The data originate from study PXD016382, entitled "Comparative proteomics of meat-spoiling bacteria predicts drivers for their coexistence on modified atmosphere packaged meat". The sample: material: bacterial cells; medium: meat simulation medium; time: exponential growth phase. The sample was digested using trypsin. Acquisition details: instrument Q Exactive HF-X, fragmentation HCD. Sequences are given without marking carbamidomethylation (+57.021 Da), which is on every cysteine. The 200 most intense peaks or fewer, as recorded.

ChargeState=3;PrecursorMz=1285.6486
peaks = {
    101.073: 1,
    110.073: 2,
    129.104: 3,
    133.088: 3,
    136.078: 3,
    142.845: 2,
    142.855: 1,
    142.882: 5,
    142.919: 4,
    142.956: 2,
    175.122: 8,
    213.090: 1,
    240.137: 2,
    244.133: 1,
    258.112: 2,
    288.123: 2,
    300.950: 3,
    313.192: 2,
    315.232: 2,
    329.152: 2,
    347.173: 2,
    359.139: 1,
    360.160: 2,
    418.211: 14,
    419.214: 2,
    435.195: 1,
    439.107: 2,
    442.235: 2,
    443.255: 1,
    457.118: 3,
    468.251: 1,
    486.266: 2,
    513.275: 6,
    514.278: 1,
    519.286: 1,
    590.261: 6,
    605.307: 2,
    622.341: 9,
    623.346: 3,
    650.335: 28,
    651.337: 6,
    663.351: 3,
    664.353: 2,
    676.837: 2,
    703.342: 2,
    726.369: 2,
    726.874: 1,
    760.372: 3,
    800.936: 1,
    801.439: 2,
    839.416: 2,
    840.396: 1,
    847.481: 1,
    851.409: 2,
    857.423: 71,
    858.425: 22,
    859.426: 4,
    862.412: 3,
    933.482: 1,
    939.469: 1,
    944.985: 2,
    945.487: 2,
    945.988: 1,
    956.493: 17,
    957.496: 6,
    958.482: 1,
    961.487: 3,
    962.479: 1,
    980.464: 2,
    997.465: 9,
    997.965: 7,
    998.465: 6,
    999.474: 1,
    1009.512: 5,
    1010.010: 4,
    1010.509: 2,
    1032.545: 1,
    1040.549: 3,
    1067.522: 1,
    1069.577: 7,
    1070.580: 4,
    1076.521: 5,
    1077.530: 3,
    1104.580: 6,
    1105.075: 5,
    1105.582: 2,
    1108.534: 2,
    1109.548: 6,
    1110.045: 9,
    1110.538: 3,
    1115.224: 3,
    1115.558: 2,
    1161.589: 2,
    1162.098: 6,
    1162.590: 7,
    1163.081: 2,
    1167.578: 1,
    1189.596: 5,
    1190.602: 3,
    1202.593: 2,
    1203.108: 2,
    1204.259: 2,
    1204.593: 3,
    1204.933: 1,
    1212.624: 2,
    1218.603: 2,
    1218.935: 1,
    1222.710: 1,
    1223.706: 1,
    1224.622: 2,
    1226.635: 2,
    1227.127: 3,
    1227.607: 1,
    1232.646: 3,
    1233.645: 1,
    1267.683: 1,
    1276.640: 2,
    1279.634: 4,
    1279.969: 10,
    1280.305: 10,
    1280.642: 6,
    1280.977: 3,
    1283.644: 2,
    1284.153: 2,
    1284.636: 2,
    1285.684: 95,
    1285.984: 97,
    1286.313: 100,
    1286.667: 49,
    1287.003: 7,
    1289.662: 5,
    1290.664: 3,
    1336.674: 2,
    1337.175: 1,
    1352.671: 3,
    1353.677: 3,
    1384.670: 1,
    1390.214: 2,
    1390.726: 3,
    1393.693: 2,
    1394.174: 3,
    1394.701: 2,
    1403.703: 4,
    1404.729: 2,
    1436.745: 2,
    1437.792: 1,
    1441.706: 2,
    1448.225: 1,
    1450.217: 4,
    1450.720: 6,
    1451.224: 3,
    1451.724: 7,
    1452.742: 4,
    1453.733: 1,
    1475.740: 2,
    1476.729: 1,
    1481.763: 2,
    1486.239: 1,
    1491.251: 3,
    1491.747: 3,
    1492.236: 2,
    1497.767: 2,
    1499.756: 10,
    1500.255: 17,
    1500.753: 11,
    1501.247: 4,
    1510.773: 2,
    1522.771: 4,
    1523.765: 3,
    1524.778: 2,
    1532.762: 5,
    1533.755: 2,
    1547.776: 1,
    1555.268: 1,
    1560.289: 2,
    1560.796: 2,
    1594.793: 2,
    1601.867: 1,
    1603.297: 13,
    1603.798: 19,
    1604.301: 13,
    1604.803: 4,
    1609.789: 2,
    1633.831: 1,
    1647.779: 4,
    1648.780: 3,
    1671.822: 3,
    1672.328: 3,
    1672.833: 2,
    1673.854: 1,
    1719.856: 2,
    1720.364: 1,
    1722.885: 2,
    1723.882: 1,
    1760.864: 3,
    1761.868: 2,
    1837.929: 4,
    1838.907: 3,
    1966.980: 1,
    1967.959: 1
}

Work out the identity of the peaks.
* 175.12 = y1 +R
* 347.17 = y3 +GD
* 418.21 = y4 +A
* 590.26 = y6 +GD
* 703.34 = y7 +L
* 760.37 = y8 +G
* 857.42 = y9 +P
* 956.49 = y10 +V
* 1069.58 = y11 +I
* 1232.65 = y12 +Y
* 1289.66 = y13 +G
* 1403.70 = y14 +N
* 1532.76 = y15 +E
* 1647.78 = y16 +D
* 1760.86 = y17 +L
* 944.99 = y18²⁺ +K
* 1009.51 = y19²⁺ +E
* 1202.59 = y23²⁺
* 1390.21 = y26²⁺ +IYV
* 1603.30 = y30²⁺
* 1671.82 = y31²⁺ +H
* 313.19 = b3 +ALQ
* 442.24 = b4 +E
* 513.28 = b5 +A
* 650.34 = b6 +H
* 862.41 = b8 +PD
* 961.49 = b9 +V
* 1076.52 = b10 +D
* 1189.60 = b11 +I
* 1352.67 = b12 +Y
* 676.84 = b12²⁺
* 1451.72 = b13 +V
* 726.37 = b13²⁺
* 1522.77 = b14 +A
* 1609.79 = b15 +S
* 1722.89 = b16 +L
* 1837.93 = b17 +D
* 1966.98 = b18 +E
* 1104.58 = b20²⁺ +KL
* 1162.10 = b21²⁺ +D
* 1226.64 = b22²⁺ +E
* 1283.64 = b23²⁺ +N
* 1393.69 = b25²⁺ +GY
* 1450.22 = b26²⁺ +I
* 1499.76 = b27²⁺ +V
* 258.11 = y5-H2O²⁺
* 839.42 = y9-H2O
* 840.40 = y9-NH3
* 939.47 = y10-NH3
* 1594.79 = y30-NH3²⁺
* 1384.67 = b25-H2O²⁺
* 1441.71 = b26-NH3²⁺
* 1491.25 = b27-NH3²⁺
* 622.34 = a6
* 1279.63 = precursor-H2O³⁺
* 213.09 = int(PD)
* 329.15 = int(QEA)
* 101.07 = immonium Q
* 110.07 = immonium H
* 136.08 = immonium Y
* 419.21 = y4 M+1
* 514.28 = b5 M+1
* 623.35 = a6 M+1
* 651.34 = b6 M+1
* 726.87 = b13²⁺ M+1
* 858.43 = y9 M+1
* 859.43 = y9 M+2
* 945.49 = y18²⁺ M+1
* 945.99 = y18²⁺ M+2
* 957.50 = y10 M+1
* 1010.01 = y19²⁺ M+1
* 1010.51 = y19²⁺ M+2
* 1070.58 = y11 M+1
* 1077.53 = b10 M+1
* 1105.08 = b20²⁺ M+1
* 1105.58 = b20²⁺ M+2
* 1162.59 = b21²⁺ M+1
* 1163.08 = b21²⁺ M+2
* 1190.60 = b11 M+1
* 1227.13 = b22²⁺ M+1
* 1233.65 = y12 M+1
* 1279.97 = precursor-H2O³⁺ M+1
* 1280.31 = precursor-H2O³⁺ M+2
* 1280.64 = precursor-H2O³⁺ M+3
* 1284.15 = b23²⁺ M+1
* 1290.66 = y13 M+1
* 1353.68 = b12 M+1
* 1390.73 = y26²⁺ M+1
* 1450.72 = b26²⁺ M+1
* 1451.22 = b26²⁺ M+2
* 1491.75 = b27-NH3²⁺ M+1
* 1492.24 = b27-NH3²⁺ M+2
* 1500.26 = b27²⁺ M+1
* 1500.75 = b27²⁺ M+2
* 1501.25 = b27²⁺ M+3
* 1523.77 = b14 M+1
* 1524.78 = b14 M+2
* 1533.76 = y15 M+1
* 1603.80 = y30²⁺ M+1
* 1604.30 = y30²⁺ M+2
* 1604.80 = y30²⁺ M+3
* 1648.78 = y16 M+1
* 1672.33 = y31²⁺ M+1
* 1672.83 = y31²⁺ M+2
* 1723.88 = b16 M+1
* 1761.87 = y17 M+1

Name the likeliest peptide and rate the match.
ALQEAHPDVDIYVASLDEKLDENGYIVPGLGDAGDR
Match probability: 0.99

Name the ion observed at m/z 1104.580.
m/z 1104.580: b20²⁺, the first 20 residues (ALQEAHPDVDIYVASLDEKL), charge 2+.